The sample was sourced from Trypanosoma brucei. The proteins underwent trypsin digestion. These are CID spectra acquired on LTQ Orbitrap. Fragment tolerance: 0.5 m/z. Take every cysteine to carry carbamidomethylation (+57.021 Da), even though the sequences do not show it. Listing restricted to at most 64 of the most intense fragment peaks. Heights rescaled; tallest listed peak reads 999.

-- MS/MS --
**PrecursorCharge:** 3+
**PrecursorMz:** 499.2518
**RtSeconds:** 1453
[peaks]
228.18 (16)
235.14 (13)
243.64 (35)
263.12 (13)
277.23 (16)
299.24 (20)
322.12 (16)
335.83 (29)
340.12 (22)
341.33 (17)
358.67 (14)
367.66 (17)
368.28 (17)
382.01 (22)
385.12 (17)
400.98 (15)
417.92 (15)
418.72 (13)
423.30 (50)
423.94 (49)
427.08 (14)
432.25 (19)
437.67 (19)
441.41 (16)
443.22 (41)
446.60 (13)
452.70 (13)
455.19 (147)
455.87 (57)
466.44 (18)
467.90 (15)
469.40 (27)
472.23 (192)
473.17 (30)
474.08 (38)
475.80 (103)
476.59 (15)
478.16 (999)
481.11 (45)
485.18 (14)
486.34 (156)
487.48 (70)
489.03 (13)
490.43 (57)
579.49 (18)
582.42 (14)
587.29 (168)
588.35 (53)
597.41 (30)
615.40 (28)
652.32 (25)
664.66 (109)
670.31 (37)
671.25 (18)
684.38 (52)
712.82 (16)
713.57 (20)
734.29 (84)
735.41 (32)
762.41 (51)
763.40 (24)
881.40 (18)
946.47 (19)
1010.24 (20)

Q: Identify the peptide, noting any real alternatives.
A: RAPFDM[Oxidation]FEPNKK (confident)

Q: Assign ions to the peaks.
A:
- y4++, 243.64
- y7++ or b4-NH3, 455.19
- b4, 472.23
- b4 isotope, 473.17
- y4, 486.34
- y4 isotope, 487.48
- b5, 587.29
- b5 isotope, 588.35
- y5-H2O, 597.41
- y5, 615.40
- y11++, 670.31
- b6, 734.29
- b6 isotope, 735.41
- y6, 762.41
- y6 isotope, 763.40